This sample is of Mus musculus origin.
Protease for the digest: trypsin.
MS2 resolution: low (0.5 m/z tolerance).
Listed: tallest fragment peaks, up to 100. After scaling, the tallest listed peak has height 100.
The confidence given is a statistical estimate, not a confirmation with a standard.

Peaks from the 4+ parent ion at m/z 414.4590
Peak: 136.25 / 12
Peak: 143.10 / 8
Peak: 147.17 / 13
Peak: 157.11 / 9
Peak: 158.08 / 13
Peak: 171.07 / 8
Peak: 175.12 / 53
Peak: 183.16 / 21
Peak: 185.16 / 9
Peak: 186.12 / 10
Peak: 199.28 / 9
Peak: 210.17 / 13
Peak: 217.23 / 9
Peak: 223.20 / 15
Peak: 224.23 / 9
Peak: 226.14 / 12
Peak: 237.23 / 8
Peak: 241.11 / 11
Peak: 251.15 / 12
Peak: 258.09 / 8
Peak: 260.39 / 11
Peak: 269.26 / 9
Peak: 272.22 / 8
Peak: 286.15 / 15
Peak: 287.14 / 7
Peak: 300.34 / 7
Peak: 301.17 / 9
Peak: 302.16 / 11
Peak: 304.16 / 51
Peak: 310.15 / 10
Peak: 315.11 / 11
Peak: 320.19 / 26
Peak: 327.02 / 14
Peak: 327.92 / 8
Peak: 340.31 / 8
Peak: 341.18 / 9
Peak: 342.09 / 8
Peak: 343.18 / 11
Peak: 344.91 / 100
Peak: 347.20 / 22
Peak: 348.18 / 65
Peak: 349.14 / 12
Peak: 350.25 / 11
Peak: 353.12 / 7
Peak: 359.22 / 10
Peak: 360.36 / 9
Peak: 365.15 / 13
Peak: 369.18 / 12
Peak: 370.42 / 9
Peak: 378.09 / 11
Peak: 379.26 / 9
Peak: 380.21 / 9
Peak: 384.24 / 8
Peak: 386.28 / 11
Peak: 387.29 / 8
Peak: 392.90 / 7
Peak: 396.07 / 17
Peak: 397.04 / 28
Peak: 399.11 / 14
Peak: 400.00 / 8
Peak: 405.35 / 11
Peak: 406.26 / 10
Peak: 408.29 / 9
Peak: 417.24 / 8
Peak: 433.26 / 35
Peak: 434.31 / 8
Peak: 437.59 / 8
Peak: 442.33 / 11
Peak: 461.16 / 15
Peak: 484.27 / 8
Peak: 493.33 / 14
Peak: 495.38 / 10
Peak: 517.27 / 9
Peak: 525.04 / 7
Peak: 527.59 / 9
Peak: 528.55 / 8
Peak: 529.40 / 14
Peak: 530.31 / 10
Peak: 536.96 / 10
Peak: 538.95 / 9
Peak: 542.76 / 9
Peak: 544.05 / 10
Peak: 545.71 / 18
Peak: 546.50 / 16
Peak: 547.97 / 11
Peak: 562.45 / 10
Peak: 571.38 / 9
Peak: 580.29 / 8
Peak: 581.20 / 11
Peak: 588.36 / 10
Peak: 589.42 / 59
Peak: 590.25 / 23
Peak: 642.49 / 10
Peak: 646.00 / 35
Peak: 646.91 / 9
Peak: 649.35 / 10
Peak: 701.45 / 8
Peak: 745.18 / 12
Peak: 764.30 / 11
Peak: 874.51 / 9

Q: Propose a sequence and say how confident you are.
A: QVHISGIRDSEEER
Assignment confidence: 99%
Could also be: none found

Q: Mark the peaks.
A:
* 175.12 = y1
* 210.17 = b2-H2O
* 304.16 = y2
* 347.20 = b3-H2O
* 348.18 = b3-NH3
* 365.15 = b3
* 433.26 = y3
* 434.31 = y3 M+1
* 517.27 = y8²⁺
* 589.42 = y10²⁺
* 646.00 = y11²⁺
* 649.35 = y5
* 764.30 = y6

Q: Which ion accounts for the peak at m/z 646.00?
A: The ion at m/z 646.00 is y11²⁺, corresponding to the last 11 residues (ISGIRDSEEER), charge 2+.

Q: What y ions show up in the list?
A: y1, y2, y3, y5, y6, y8, y10 and y11.